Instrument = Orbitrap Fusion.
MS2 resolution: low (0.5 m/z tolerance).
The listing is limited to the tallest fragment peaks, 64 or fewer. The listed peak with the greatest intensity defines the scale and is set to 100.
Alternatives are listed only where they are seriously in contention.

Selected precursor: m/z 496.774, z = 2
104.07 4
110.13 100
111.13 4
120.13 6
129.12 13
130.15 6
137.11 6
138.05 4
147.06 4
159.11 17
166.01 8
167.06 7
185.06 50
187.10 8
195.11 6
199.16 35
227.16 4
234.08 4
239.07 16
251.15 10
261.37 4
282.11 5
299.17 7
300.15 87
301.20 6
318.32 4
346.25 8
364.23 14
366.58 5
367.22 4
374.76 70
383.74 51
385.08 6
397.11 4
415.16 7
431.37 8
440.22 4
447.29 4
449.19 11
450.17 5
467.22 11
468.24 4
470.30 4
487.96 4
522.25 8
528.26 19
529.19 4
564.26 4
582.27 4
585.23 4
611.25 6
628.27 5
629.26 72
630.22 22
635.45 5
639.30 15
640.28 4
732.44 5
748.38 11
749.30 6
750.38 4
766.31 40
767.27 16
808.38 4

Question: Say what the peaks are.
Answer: y1 185.06, y2 300.15, y3 415.16, y4 528.26, y5 629.26, y6 766.31, y6^2+ 383.74, y7^2+ 440.22, b2 227.16, b3 364.23, b7 808.38, y2-18 282.11, y3-18 397.11, y5-18 611.25, y6-18 748.38, b3-18 346.25, b4-18 447.29, a2 199.16, immonium H 110.13, y4 M+1 529.19, y5 M+1 630.22, y6 M+1 767.27

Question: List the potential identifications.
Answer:
1) LIHTLDDR(+10.01) 0.99

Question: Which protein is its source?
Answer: Serrate RNA effector molecule homolog (SRRT, Q9BXP5), residues 527 to 534.

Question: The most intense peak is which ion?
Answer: m/z 110.13 = immonium H; the immonium ion of histidine.

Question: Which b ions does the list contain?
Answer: b2, b3 and b7.